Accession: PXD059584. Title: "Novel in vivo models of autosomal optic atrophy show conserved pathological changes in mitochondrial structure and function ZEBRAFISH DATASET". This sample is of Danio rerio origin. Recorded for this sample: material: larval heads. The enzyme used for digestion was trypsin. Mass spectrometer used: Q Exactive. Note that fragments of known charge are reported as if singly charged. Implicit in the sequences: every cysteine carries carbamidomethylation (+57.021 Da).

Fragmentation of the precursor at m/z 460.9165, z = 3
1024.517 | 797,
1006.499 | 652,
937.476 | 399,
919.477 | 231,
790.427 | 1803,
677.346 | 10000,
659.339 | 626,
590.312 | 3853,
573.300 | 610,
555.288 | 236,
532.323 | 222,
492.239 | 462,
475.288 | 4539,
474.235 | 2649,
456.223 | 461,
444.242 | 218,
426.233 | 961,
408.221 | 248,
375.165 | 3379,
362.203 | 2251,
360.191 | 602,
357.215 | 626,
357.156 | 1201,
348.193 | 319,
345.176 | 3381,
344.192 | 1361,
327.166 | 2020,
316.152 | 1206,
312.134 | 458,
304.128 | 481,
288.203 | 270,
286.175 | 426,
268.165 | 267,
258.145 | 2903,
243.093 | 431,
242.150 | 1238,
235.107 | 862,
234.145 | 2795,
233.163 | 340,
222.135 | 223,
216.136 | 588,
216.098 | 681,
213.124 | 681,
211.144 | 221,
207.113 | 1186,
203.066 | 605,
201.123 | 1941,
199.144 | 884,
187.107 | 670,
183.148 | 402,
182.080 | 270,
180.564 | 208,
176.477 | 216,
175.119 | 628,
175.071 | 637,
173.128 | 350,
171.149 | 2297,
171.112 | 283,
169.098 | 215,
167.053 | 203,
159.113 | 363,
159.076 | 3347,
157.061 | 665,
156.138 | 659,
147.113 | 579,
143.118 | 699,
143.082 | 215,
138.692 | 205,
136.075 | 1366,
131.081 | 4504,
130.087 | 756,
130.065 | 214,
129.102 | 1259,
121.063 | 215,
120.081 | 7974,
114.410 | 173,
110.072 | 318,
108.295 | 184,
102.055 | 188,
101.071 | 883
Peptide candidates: {"SAVVSFLSDIQSK": 0.99}
Mods: none
Calculated monoisotopic mass: 1379.7296 Da
Backbone bonds with an ion: 11 of 12
Neutral mass: 1379.728 Da
Residues the ladder does not order: S1-A2
Peak labels:
ion	m/z
y6+	677.346
imm. F	120.081
y4+	475.288
a2+	131.081
y5+	590.312
y3-NH3+	345.176
b2+	159.076
b3+	258.145
y2+	234.145
internal-VV-CO	171.149
y3+	362.203
internal-LS	201.123
y7+	790.427
y3-H2O+	344.192
y1-H2O+	129.102
internal-IQ	242.150
internal-LSD	316.152
internal-SF-CO	207.113
b5-H2O+	426.233
internal-VV	199.144
imm. Q	101.071
internal-SF	235.107
y1-NH3+	130.087
internal-AV-CO	143.118
internal-QS	216.098
internal-VS	187.107
internal-SD-CO	175.071
b4+	357.215
y6-H2O+	659.339
b6-H2O+	573.300
internal-SD	203.066
y2-H2O+	216.136
y1+	147.113
internal-VVS	286.175
internal-VS-CO	159.113
internal-LS-CO	173.128
internal-SFL	348.193
internal-AV	171.112
internal-VVS-H2O	268.165
b5+	444.242
internal-VS-H2O	169.098